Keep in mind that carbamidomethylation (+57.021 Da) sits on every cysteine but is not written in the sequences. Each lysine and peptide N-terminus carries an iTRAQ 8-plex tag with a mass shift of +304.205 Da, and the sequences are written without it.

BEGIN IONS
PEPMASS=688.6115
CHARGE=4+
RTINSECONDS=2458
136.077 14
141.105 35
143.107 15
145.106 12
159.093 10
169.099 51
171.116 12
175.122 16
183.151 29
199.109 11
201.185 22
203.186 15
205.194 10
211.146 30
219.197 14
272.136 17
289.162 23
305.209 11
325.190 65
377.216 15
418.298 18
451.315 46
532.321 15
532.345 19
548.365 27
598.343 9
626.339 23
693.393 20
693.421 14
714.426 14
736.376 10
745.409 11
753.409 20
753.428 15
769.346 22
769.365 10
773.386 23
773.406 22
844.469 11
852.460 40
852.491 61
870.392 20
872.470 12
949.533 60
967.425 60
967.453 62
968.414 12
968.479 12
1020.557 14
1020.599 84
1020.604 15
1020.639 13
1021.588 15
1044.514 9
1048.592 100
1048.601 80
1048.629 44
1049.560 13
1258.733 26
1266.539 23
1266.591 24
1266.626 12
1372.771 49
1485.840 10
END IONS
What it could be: {"RYEVPVPLNIPAMPTSTYENR": 0.99}
Modified residues: only the fixed ones; Elemental formula: C116[13C]7H195N32[15N]O36S; Monoisotopic mass: 2750.4368 Da; Error: -7.2 ppm; Matched intensity: 35%; Bonds covered: 12 of 20; Protein: P-type domain-containing protein (SI, A0ABI7WVT0); Protein positions: 1043-1063; Protein's organism: Felis catus; Order not fixed by the main ion series: R1-E3, P7-L8, P11-M13, S16-E19
Matched peaks: [(175.122, "y1"), (289.162, "y2"), (769.346, "y6"), (870.392, "y7"), (967.453, "y8"), (1266.591, "y11"), (753.428, "b3"), (377.216, "b3^2"), (852.491, "b4"), (949.533, "b5"), (1048.601, "b6"), (1258.733, "b8"), (1372.771, "b9"), (272.136, "y2-NH3"), (325.190, "internal PLN"), (136.077, "immonium Y")]

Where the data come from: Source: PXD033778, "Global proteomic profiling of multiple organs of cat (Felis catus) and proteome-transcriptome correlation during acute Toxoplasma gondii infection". Source species: Felis catus. Sample conditions: time: 7 days post-infection. The proteins underwent trypsin digestion. Analysis was carried out on TripleTOF 5600.